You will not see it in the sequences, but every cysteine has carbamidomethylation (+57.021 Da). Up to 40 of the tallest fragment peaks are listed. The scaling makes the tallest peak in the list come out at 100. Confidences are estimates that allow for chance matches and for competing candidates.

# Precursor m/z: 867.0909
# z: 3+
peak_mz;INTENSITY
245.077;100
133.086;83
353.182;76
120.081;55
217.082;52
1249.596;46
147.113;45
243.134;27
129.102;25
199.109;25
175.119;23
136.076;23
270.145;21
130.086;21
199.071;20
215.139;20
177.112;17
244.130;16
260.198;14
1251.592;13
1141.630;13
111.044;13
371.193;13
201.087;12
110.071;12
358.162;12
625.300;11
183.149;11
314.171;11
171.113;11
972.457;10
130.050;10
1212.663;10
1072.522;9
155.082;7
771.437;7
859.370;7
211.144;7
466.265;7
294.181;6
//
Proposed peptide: N[Deamidated]ELEAAETYLDHAAVTNFTTFIK
Probability correct: 0.85
Mods: deamidation on N1
Theoretical neutral mass: 2598.2490 Da
Mass error: +0.7 ppm
Bond coverage: 7 of 22
Marked peaks: {"110.07": "Imm-H", "120.08": "Imm-F", "129.10": "y1-H2O+", "130.09": "y1-NH3+", "136.08": "Imm-Y", "147.11": "y1+", "217.08": "a2+", "245.08": "b2+", "260.20": "y2+", "314.17": "LEA internal", "358.16": "b3+", "859.37": "b8+", "1141.63": "y10+", "1212.66": "y11+"}

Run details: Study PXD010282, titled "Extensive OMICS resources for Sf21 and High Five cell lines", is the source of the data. Species in the dataset: Spodoptera frugiperda and Trichoplusia ni. Sample conditions: strain: Sf21; material: cells; extract: tryptic peptides, high pH reversed-phase prefractionated; method: MaxQuant Andromeda peak list, HCD FTMS. Digested with trypsin. The software merged each recognised isotope cluster into one peak at charge 1.